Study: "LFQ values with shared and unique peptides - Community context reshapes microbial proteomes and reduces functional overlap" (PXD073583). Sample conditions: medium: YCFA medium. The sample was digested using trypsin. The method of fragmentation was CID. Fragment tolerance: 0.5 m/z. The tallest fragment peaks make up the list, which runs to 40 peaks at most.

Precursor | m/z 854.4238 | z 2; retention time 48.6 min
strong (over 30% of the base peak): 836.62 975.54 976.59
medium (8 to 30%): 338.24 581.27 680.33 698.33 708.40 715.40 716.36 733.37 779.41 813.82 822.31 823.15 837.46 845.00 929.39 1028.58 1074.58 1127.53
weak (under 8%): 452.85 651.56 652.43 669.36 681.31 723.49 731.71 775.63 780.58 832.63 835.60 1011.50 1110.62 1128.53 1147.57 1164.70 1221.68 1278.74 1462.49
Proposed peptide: LDSNGM(+15.99)VPVVVQDYR
Probability: 99%
Calculated monoisotopic mass: 1706.8298 Da
Mass error: +1.9 ppm
Share of listed intensity explained: 65%
Protein: Histidine biosynthesis bifunctional protein HisIE (hisI, A0A1M5ZGB8)
Residues: 259-273
Order not shown by the fragments: L1-N4, P8-V9, Q12-D13, Y14-R15
Ion assignments: y8 at 975.54 | y8 M+1 at 976.59 | y5 at 680.33 | y4 at 581.27 | b7-17 at 716.36 | y6 at 779.41 | b7 at 733.37 | y9 at 1074.58 | b10 at 1028.58 | b7-18 at 715.40 | b11 at 1127.53 | b9 at 929.39 | y2 at 338.24 | y11 at 1278.74 | y6 M+1 at 780.58 | b11-17 at 1110.62 | b10-17 at 1011.50 | y5 M+1 at 681.31 | y10 at 1221.68 | b11 M+1 at 1128.53